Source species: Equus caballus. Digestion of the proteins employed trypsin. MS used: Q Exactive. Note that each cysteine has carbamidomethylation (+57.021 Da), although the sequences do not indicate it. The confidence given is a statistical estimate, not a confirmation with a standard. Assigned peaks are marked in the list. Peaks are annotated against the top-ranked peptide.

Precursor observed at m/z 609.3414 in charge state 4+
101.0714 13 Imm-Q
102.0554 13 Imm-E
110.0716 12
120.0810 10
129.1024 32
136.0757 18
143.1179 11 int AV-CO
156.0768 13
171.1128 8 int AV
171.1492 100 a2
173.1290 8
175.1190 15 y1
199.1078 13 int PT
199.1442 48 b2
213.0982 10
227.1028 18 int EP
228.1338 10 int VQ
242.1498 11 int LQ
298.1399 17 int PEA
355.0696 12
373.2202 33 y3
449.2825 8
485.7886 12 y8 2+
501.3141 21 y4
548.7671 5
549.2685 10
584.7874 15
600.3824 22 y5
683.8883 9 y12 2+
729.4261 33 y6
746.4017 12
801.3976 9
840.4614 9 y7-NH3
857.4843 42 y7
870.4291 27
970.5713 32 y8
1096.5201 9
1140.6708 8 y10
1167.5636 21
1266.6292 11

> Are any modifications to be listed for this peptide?
Nope.

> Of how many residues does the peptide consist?
Residues: 21.

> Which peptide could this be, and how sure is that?
VVVQVREEEPEAVLQEVKPTR, firm, 99%

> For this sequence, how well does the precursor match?
That is an error of +5.6 ppm, since the calculated m/z is 609.3380.

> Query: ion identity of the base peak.
The ion at m/z 171.1492 is a2, corresponding to the first 2 residues (VV), charge 1+, minus CO.

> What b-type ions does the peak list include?
b2.

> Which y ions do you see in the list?
y1, y3, y4, y5, y6, y7, y8, y10 and y12.